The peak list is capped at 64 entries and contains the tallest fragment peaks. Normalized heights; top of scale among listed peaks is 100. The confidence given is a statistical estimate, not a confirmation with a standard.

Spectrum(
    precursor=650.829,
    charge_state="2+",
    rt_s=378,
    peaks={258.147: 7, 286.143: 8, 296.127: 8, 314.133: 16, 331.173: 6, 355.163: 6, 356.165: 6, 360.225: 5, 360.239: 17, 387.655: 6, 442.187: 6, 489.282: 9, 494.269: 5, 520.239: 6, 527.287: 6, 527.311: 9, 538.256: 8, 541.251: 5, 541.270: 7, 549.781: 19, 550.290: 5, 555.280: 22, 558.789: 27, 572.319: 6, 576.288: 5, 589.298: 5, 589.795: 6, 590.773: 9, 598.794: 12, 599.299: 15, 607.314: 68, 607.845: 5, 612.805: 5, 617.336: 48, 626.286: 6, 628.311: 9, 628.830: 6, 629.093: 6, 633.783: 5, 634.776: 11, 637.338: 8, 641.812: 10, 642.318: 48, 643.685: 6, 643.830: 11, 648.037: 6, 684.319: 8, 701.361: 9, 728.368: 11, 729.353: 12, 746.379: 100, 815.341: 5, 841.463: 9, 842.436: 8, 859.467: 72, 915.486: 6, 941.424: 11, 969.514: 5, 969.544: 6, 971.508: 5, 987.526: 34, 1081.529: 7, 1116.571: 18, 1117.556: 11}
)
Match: SPEQLEQEK[Carbamidomethyl]R
Confidence: 75%
Observed mass: 1299.643 Da
Matched peaks: 360.239 y2; 489.282 y3; 617.336 y4; 746.379 y5; 859.467 y6; 987.526 y7; 494.269 y7++; 1116.571 y8; 558.789 y8++; 607.314 y9++; 314.133 b3; 442.187 b4; 555.280 b5; 684.319 b6; 941.424 b8; 728.368 y5-H2O; 729.353 y5-NH3; 841.463 y6-H2O; 842.436 y6-NH3; 969.514 y7-H2O; 549.781 y8-H2O++; 598.794 y9-NH3++; 296.127 b3-H2O; 538.256 b5-NH3; 286.143 a3; 527.287 a5; 641.812 parent-H2O++; 642.318 parent-NH3++; 355.163 internal PEQ; 599.299 y9-NH3++ iso1

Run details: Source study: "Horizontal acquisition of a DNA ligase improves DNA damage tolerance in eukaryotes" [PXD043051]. The biological material was derived from Adineta vaga. Sample conditions: material: whole animal soluble protein extract. Digested with trypsin. Run on timsTOF Pro.